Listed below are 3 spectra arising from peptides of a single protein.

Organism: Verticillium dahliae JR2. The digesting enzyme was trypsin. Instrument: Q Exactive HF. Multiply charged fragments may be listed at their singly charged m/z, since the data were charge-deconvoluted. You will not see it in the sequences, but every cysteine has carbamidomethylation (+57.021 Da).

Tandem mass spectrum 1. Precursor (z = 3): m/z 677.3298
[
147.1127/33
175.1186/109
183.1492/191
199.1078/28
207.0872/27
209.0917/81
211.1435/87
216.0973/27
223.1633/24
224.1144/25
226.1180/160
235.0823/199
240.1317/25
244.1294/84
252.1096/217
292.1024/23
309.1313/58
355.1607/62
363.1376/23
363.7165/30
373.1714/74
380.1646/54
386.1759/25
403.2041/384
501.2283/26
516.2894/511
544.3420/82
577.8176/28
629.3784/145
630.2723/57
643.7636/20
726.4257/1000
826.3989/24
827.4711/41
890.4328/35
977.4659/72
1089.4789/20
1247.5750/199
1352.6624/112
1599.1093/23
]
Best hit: DKEQEKDDTNTPILGGNR
P(correct): 99%
Marked peaks: y_1 = 175.1186 | int PI-CO = 183.1492 | int TP = 199.1078 | int PI = 211.1435 | int TN = 216.0973 | b_2-H2O = 226.1180 | b_2 = 244.1294 | b_3-H2O = 355.1607 | y_7++ = 363.7165 | b_3 = 373.1714 | y_4-NH3 = 386.1759 | y_4 = 403.2041 | b_4 = 501.2283 | y_5 = 516.2894 | y_6 = 629.3784 | b_5 = 630.2723 | y_7 = 726.4257 | y_8 = 827.4711 | b_9 = 1089.4789

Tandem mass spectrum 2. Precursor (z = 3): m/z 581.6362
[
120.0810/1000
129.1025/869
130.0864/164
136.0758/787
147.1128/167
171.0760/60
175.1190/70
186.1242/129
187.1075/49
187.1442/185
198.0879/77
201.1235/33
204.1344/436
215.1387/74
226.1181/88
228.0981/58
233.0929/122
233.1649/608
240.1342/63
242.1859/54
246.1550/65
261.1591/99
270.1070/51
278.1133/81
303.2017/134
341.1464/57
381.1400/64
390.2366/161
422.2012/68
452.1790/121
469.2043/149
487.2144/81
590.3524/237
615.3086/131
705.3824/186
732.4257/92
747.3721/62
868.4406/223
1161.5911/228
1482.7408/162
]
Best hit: FLKENDKYDSLSVGK
P(correct): 99%
Marked peaks: immonium F = 120.0810 | y_1-H2O = 129.1025 | y_1-NH3 = 130.0864 | immonium Y = 136.0758 | y_1 = 147.1128 | b_3-H2O++ = 186.1242 | y_2-NH3 = 187.1075 | int SL = 201.1235 | y_2 = 204.1344 | a_2 = 233.1649 | int LK = 242.1859 | b_2 = 261.1591 | y_3 = 303.2017 | y_4 = 390.2366 | int KEND = 487.2144 | y_6 = 590.3524 | b_5-NH3 = 615.3086 | y_7 = 705.3824 | b_6 = 747.3721 | y_8 = 868.4406 | y_13 = 1482.7408

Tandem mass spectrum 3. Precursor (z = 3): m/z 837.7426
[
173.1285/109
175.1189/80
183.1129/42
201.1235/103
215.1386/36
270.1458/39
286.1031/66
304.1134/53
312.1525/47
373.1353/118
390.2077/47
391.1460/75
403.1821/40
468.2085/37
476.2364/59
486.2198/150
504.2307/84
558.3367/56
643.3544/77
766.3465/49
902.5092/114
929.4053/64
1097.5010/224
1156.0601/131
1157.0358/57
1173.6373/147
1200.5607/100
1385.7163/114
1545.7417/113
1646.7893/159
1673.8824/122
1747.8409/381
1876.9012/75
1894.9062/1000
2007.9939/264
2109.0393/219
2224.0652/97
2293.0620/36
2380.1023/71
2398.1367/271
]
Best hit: ISSDTIFTTCPDRDSSGIVGINR
P(correct): 99%
Marked peaks: a_2 = 173.1285 | y_1 = 175.1189 | b_2-H2O = 183.1129 | b_2 = 201.1235 | int TI = 215.1386 | b_3-H2O = 270.1458 | int SDT-H2O = 286.1031 | int SDT = 304.1134 | int SSDT = 391.1460 | b_4 = 403.1821 | a_5 = 476.2364 | b_5-H2O = 486.2198 | b_5 = 504.2307 | y_5 = 558.3367 | y_9 = 902.5092 | y_21++ = 1156.0601 | y_11 = 1173.6373 | y_13 = 1385.7163 | y_14 = 1545.7417 | y_15 = 1646.7893 | y_16 = 1747.8409 | y_17-H2O = 1876.9012 | y_17 = 1894.9062 | y_18 = 2007.9939 | y_19 = 2109.0393 | y_20 = 2224.0652 | y_22-H2O = 2380.1023 | y_22 = 2398.1367

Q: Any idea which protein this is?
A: Clathrin heavy chain (BJF96_g10103, A0A2J8E1J3).